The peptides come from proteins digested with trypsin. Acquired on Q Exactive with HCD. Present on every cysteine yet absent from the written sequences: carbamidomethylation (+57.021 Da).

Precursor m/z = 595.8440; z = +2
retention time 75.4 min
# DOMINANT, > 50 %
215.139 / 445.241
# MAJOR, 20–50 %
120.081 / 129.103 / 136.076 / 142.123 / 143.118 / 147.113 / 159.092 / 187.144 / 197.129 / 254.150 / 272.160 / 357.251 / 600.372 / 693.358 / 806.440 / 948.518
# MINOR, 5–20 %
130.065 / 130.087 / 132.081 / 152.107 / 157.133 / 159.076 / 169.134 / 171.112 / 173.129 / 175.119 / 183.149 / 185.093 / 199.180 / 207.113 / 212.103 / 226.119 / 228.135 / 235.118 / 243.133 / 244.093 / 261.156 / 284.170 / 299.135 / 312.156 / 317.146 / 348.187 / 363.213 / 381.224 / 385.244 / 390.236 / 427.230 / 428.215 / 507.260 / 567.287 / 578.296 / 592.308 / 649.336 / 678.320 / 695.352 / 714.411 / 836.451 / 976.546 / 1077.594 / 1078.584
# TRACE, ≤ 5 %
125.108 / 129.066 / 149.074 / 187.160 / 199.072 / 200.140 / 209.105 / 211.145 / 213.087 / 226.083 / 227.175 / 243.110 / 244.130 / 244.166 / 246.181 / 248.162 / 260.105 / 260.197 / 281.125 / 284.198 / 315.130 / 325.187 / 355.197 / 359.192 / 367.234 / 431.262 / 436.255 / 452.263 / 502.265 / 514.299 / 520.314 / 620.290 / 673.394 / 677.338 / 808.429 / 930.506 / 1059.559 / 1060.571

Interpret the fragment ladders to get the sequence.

Precursor m/z 595.8440 at 2+ works out to 1189.673 Da neutral mass.

Take water plus a proton (19.018) as the start and read the y series from the C-terminus:
y1 147.113: +128.095 = K
y2 261.156: +114.043 = N
y3 348.187: +87.031 = S
y4 445.241: +97.054 = P
y5 592.308: +147.067 = F
y6 693.358: +101.050 = T
y7 806.440: +113.082 = L/I
y9 976.546: +170.106 = maybe A + V, or G + L/I; order not shown
y10 1077.594: +101.048 = T
Last y -> MH+ (whole peptide): 113.09 = L/I

b series, read from the N-terminus, beginning at a proton (1.007):
b2 215.139: +214.132 = maybe L/I + T; order not shown
b3 272.160: +57.021 = G
b4 385.244: +113.084 = L/I

Matched to ITGLITFPSNK, 1189.671 Da calc. The masses do not tell L from I, so that choice is not read from the ladders.

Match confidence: confident
Ions assigned:
y1 147.113
y2 261.156
y3 348.187
y4 445.241
y5 592.308
y6 693.358
y7 806.440
y9 976.546
y10 1077.594
b2 215.139
b3 272.160
b4 385.244
y1-H2O 129.103
y1-NH3 130.087
y2-NH3 244.130
y4-H2O 427.230
y4-NH3 428.215
y10-NH3 1060.571
b2-H2O 197.129
b3-H2O 254.150
b4-H2O 367.234
a2 187.144
a3 244.166
a4 357.251
int(GL-CO) 143.118
int(TG) 159.076
int(GL) 171.112
int(PS) 185.093
int(LI-CO) 199.180
int(LI) 227.175
int(PSN-H2O) 281.125
int(GLI) 284.198
int(PSN) 299.135
imm. F 120.081